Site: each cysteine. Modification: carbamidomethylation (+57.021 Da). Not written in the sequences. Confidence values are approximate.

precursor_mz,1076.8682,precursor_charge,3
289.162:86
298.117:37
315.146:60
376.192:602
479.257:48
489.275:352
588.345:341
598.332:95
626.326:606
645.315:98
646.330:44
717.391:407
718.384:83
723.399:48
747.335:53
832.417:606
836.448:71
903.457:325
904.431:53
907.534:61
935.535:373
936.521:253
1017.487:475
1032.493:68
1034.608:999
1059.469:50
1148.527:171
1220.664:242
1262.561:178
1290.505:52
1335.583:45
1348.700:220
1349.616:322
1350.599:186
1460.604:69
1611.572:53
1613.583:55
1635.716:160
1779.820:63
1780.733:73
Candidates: {"LLDHFPLVVWQTGSGTQSNMNAN(+0.98)EVISNR": "99%"}
Modified residues: deamidation on N23
Chemical formula: C140H218N40O46S
Theoretical neutral mass: 3227.5670 Da
Precursor error: +4.9 ppm
Bonds covered: 18 of 28
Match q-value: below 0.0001
Protein: fumarate hydratase (SMACR_05224, A0A8S8ZTA8)
Residues: 149-177
Observed mass: 3227.583 Da
Residues the ladder does not order: L1-H4, P6-V8, Q11-T12, G13-S14, G15-Q17, N28-R29
Fragment ions:
289.162:86 [y2]
298.117:37 [?]
315.146:60 [internal WQ]
376.192:602 [y3]
479.257:48 [b4]
489.275:352 [y4]
588.345:341 [y5]
598.332:95 [a5]
626.326:606 [b5]
645.315:98 [?]
646.330:44 [?]
717.391:407 [y6]
718.384:83 [?]
723.399:48 [?]
747.335:53 [?]
832.417:606 [y7]
836.448:71 [?]
903.457:325 [y8]
904.431:53 [?]
907.534:61 [a8]
935.535:373 [b8]
936.521:253 [?]
1017.487:475 [y9]
1032.493:68 [b19-NH3(2+)]
1034.608:999 [b9]
1059.469:50 [?]
1148.527:171 [y10]
1220.664:242 [b10]
1262.561:178 [y11]
1290.505:52 [?]
1335.583:45 [?]
1348.700:220 [?]
1349.616:322 [y12]
1350.599:186 [?]
1460.604:69 [?]
1611.572:53 [?]
1613.583:55 [?]
1635.716:160 [y15]
1779.820:63 [y17]
1780.733:73 [?]

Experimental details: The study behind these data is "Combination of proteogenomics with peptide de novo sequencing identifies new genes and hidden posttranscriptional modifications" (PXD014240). organism=Sordaria macrospora. Sample conditions: strain: R19027 (wild type); genotype: wild type; genome: PRJNA391581; material: mycelium; time: 7 days; medium: BMM liquid medium; method: trypsin digestion, pH 8. Proteins were proteolysed with trypsin.